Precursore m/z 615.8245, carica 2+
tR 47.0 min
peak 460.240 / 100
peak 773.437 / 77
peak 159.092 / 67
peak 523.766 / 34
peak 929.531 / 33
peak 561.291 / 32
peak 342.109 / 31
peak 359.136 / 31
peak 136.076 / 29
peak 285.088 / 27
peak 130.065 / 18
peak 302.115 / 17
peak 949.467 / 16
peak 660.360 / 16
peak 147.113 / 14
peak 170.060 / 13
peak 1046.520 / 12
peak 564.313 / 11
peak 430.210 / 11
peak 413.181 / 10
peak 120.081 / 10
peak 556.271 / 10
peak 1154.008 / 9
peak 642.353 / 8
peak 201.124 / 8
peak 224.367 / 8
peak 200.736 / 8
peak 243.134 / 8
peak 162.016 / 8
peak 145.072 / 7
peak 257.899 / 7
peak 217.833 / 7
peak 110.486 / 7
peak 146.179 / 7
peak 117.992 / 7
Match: WDGVIVTPSEK - very strong
PTMs: none
Formula: C56H87N13O18
Error: +4.3 ppm
Share of listed intensity explained: 56%
Backbone bonds with an ion: 7 of 10
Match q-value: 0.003
From protein: Interleukin enhancer-binding factor 2 (ILF2, Q12905)
Organism: Homo sapiens
Cleavage: one end was not made by the enzyme
Fragment matches:
147.11  y1
460.24  y4
561.29  y5
660.36  y6
773.44  y7
929.53  y9
302.12  b2
359.14  b3
642.35  y6-H2O
201.12  internal-VT
159.09  imm W

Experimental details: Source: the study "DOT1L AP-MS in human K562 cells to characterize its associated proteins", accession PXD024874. Sample origin: Homo sapiens. Sample conditions: strain: K562; material: nuclear extract; extract: co-immunoprecipitation. Proteins were proteolysed with trypsin. The measurements were made on Q Exactive.